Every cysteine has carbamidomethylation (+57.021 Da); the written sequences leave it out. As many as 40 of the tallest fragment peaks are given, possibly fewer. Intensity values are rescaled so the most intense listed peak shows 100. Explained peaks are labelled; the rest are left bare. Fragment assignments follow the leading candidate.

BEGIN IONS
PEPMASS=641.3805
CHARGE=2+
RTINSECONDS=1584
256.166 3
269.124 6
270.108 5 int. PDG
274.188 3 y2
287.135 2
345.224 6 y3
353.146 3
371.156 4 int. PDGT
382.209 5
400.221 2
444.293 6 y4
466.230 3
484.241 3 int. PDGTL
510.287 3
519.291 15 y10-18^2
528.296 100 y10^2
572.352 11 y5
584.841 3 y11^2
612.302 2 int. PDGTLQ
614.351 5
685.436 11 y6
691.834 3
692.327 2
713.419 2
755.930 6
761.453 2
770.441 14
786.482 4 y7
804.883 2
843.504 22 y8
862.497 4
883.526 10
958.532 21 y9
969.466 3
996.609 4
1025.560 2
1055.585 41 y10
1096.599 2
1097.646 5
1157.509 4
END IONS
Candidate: LLPDGTLQVAVR
Match confidence: very strong
Mods: none | Elemental formula: C57H100N16O17 | Calculated monoisotopic mass: 1280.7452 Da | Backbone bonds with an ion: 10 of 11 | From protein: Lipid/polyisoprenoid-binding YceI-like domain-containing protein (MXAN_7382, Q1CVT4) | Location: 60-71 | Species: Myxococcus xanthus | Neutral mass: 1280.746 Da | Stretches of unproven order: V11-R12
Probable co-eluting peptide: NATLIGVGPEALK, charge 2, m/z 641.87; its peaks: b3 at 287.135; b4 at 400.221; y6 at 614.351; y7 at 713.419; y8 at 770.441; y9 at 883.526; y10 at 996.609

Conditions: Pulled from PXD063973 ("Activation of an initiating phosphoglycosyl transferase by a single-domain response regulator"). The sample comes from Myxococcus xanthus DK 1622. Recorded for this sample: strain: DK1622 background; material: cells. The proteins underwent trypsin digestion. Fragmentation was carried out by HCD, with Orbitrap Exploris 480 as the instrument.